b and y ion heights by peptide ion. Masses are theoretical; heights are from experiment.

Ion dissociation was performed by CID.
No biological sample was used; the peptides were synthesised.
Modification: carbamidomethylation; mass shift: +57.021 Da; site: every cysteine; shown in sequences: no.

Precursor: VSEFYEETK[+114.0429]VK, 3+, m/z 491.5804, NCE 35
147.113 80 y1
187.108 190 b2
244.663 20 y3++
246.181 240 y2
295.187 100 y4++
316.150 50 b3
359.708 120 y5++
424.230 60 y6++
463.219 310 b4
488.319 10 y3
505.761 120 y7++
579.295 330 y8++
589.367 370 y4
614.280 190 b9++
626.282 250 b5
643.817 739 y9++
663.814 60 b10++
687.333 999 y10++
718.409 300 y5
755.325 120 b6
847.452 70 y6
884.367 90 b7
985.415 10 b8
1010.515 30 y7
1227.553 10 b9

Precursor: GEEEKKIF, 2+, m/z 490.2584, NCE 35
166.086 230 y1
187.071 260 b2
279.170 170 y2
316.114 70 b3
332.705 10 y5++
351.177 20 b6++
397.226 340 y6++
407.719 999 b7++
445.157 150 b4
461.748 230 y7++
535.360 230 y4
573.251 50 b5
664.403 200 y5
701.346 360 b6
793.445 200 y6
814.430 430 b7

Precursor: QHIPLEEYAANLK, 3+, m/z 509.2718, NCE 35
260.197 100 y2
295.176 67 b5++
340.192 433 y6++
359.698 400 b6++
374.240 233 y3
379.209 100 b3
404.714 266 y7++
424.219 999 b7++
445.277 866 y4
469.235 200 y8++
476.262 100 b4
516.314 999 y5
541.269 500 b9++
574.303 100 y10++
576.788 100 b10++
589.346 233 b5
630.845 33 y11++
633.809 67 b11++
679.377 699 y6
690.351 133 b12++
699.375 633 y12++
718.388 266 b6
808.420 599 y7
847.431 300 b7
937.463 33 y8

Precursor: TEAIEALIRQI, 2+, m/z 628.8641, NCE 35
231.098 90 b2
260.160 180 y2
302.135 80 b3
415.219 100 b4
416.262 559 y3
499.287 340 b9++
513.819 20 y9++
529.346 340 y4
544.261 80 b5
563.317 769 b10++
578.340 20 y10++
615.298 90 b6
642.430 140 y5
713.467 150 y6
728.383 230 b7
841.467 330 b8
842.509 330 y7
955.594 70 y8
997.568 999 b9
1026.631 100 y9
1125.626 80 b10

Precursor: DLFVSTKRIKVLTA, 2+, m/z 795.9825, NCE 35
229.118 10 b2
304.187 10 y3
376.187 160 b3
396.219 10 b7++
403.255 20 y4
464.819 10 y8++
474.269 10 b8++
475.255 60 b4
515.343 20 y9++
530.811 50 b9++
531.350 30 y5
558.859 20 y10++
562.287 20 b5
594.859 180 b10++
608.393 140 y11++
644.434 250 y6
663.335 40 b6
681.927 260 y12++
700.935 819 b12++
738.469 480 y13++
751.459 999 b13++
800.535 30 y7
928.630 60 y8
947.531 70 b8
1029.678 110 y9
1060.615 70 b9
1116.710 240 y10
1188.710 190 b10
1215.778 70 y11
1287.778 40 b11
1362.847 10 y12

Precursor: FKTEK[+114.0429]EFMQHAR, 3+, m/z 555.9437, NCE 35
175.119 40 y1
192.111 20 y3++
246.156 100 y2
256.140 10 y4++
276.171 220 b2
321.661 60 y5++
374.703 20 b5++
377.218 30 b3
383.215 290 y3
395.195 160 y6++
439.224 30 b6++
459.716 40 y7++
506.261 70 b4
511.274 410 y4
512.759 170 b7++
578.279 60 b8++
580.785 170 y8++
642.314 320 y5
645.306 140 y9++
695.830 999 y10++
710.838 60 b10++
746.356 80 b11++
748.399 40 b5
759.878 80 y11++
789.382 130 y6
877.441 90 b6
918.425 60 y7
1024.510 30 b7
1155.550 10 b8

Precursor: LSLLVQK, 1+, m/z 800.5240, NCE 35
275.171 546 y2
314.207 759 b3
374.240 999 y3
427.292 706 b4
487.324 599 y4
526.360 813 b5
600.408 626 y5
654.419 586 b6
687.440 213 y6